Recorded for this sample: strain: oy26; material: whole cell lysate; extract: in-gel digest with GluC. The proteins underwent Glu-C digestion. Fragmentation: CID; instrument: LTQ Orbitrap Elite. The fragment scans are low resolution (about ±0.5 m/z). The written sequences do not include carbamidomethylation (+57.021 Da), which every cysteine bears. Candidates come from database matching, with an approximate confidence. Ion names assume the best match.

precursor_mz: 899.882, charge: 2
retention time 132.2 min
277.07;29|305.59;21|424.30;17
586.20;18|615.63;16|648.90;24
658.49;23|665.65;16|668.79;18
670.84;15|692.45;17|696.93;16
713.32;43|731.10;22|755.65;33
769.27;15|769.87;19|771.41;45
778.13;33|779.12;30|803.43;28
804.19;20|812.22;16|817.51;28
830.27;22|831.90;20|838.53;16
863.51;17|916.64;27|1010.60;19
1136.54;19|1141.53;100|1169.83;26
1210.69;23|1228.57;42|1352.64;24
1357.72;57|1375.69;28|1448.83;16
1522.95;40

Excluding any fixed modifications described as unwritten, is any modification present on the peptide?
The answer is no.

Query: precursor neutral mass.
1797.749 Da, which is the difference m/z − 1.00728 multiplied by 2.

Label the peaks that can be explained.
y2 +EE: 277.07
y3 +F: 424.30
y5 +SF: 658.49
y6 +L: 771.41
y9 +DSY: 1136.54
y11 +TD: 1352.64
b7: 778.13
b10 +SYL: 1141.53
b11 +S: 1228.57
b12 +F: 1375.69
b13 +F: 1522.95
b9-H2O: 1010.60
b11-H2O: 1210.69
b12-H2O: 1357.72

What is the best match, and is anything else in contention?
MMALTDDSYLSFFEE
Chance of being right: 99%
Competing matches: -

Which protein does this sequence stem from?
Uncharacterized but2-like protein C27D7.09c (SPAC27D7.09c, O42663), residues 358 to 372 (other genes whose proteins hold it: 1).

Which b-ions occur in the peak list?
b7, b10, b11, b12 and b13.

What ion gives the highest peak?
The signal at m/z 1141.53 corresponds to b10, namely the first 10 residues (MMALTDDSYL), charge 1+.

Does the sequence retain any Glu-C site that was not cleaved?
1 left uncut: after E14.